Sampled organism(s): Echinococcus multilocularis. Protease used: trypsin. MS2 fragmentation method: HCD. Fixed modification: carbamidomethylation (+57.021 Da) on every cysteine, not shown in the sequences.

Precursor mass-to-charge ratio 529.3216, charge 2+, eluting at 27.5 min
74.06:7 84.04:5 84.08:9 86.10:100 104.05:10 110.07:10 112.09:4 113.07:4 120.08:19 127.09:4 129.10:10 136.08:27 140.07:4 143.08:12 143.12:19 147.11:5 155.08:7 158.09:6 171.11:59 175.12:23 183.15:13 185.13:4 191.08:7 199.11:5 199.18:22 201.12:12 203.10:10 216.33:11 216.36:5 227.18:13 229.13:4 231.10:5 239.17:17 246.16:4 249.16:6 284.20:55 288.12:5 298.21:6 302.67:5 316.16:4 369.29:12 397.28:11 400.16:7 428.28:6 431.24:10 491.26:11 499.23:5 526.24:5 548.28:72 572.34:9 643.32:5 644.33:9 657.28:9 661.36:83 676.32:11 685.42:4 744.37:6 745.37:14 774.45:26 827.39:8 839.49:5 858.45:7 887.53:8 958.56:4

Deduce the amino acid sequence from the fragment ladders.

Precursor: m/z 529.3216; charge: 2+; neutral mass: 1056.629 Da.

From the C-terminus, the y series, with water plus one proton (19.018) as its origin:
y1 175.12: +156.10 = R
y2 246.16: +71.04 = A
y 491.26: +245.10 = possibly M + N
y 548.28: +57.02 = G
y 661.36: +113.08 = L/I
y 774.45: +113.09 = L/I
y 887.53: +113.08 = L/I
y 958.56: +71.03 = A
Step from the last y ion to MH+: 99.08 = V

b fragments, read from the N-terminus, starting with one proton (1.007):
b2 171.11: +170.10 = possibly A + V, or G + L/I
b3 284.20: +113.09 = L/I
b4 397.28: +113.08 = L/I

Together the steps give VALLLG{245.10}AR, with each open stretch written as its mass. Mass does not tell L from I, so L stands for either.

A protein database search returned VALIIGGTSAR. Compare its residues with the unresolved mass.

- GTS: calculated 245.101, observed 245.10
Calculated mass 1056.629 Da; observed 1056.629 Da.

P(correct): 0.99
Fragment assignments: [(74.06, "immonium T"), (86.10, "immonium L/I"), (112.09, "immonium R-NH3"), (143.12, "a2"), (158.09, "y1-NH3"), (171.11, "b2"), (175.12, "y1"), (185.13, "int AL"), (199.18, "int LI-CO"), (227.18, "int LI"), (229.13, "y2-NH3"), (246.16, "y2"), (284.20, "b3"), (298.21, "int ALI"), (316.16, "y3-NH3"), (369.29, "a4"), (397.28, "b4"), (491.26, "y5"), (548.28, "y6"), (661.36, "y7"), (774.45, "y8"), (887.53, "y9"), (958.56, "y10")]